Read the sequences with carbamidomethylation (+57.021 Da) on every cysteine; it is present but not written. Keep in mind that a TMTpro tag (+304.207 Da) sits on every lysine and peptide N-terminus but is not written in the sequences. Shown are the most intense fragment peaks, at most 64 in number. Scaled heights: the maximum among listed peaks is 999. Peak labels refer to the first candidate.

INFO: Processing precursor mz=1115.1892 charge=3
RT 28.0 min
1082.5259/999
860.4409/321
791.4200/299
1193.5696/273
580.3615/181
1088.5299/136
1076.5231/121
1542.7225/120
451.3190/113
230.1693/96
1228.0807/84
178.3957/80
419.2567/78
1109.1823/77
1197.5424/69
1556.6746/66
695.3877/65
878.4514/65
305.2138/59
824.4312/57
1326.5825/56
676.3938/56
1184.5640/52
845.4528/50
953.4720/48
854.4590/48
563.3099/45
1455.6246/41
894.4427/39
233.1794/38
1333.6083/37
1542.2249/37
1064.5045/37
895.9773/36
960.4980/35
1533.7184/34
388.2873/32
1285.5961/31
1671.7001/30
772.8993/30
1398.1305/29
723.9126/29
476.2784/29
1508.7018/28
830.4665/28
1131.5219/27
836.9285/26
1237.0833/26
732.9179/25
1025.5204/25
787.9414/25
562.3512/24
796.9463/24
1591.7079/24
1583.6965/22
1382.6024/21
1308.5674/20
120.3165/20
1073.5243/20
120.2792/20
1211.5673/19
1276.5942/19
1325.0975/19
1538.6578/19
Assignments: {"451.3190": "y1", "580.3615": "y2", "695.3877": "y3", "824.4312": "y4", "953.4720": "y5", "1197.5424": "y7", "1326.5825": "y8", "1455.6246": "y9", "1556.6746": "y10", "1671.7001": "y11", "1193.5696": "y15^2", "419.2567": "b1", "476.2784": "b2", "563.3099": "b3", "676.3938": "b4", "791.4200": "b5", "772.8993": "b9^2", "836.9285": "b10^2", "894.4427": "b11^2", "1131.5219": "b15^2", "1325.0975": "b18^2", "1382.6024": "b19^2", "562.3512": "y2-18", "1064.5045": "y6-18", "1308.5674": "y8-18", "1538.6578": "y10-18", "1184.5640": "y15-18^2", "1228.0807": "y16-98^2", "1285.5961": "y17-98^2", "860.4409": "b6-98", "723.9126": "b9-98^2", "787.9414": "b10-98^2", "845.4528": "b11-98^2", "895.9773": "b12-98^2", "960.4980": "b13-98^2", "1211.5673": "b17-98^2", "1333.6083": "b19-98^2", "1398.1305": "b20-98^2", "1109.1823": "parent-18^3", "830.4665": "internal PGKQD", "305.2138": "tag ion"}
Proposed peptide: NGSLDS(ph)PGKQDTEEDEEEDEK
Estimated probability: 99%
Competing matches: none found
Modifications: phosphorylation on S6; Formula: C116[13C]21H219N28[15N]6O59P; Matched intensity: 57%; Cleavages seen: 18 of 20; Neutral mass: 3342.546 Da

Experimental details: The analysed material came from Homo sapiens. Sample conditions: extract: phosphopeptide enrichment (Fe-NTA). Protease for the digest: trypsin. Mass spectrometer Orbitrap Fusion Lumos, fragmentation HCD.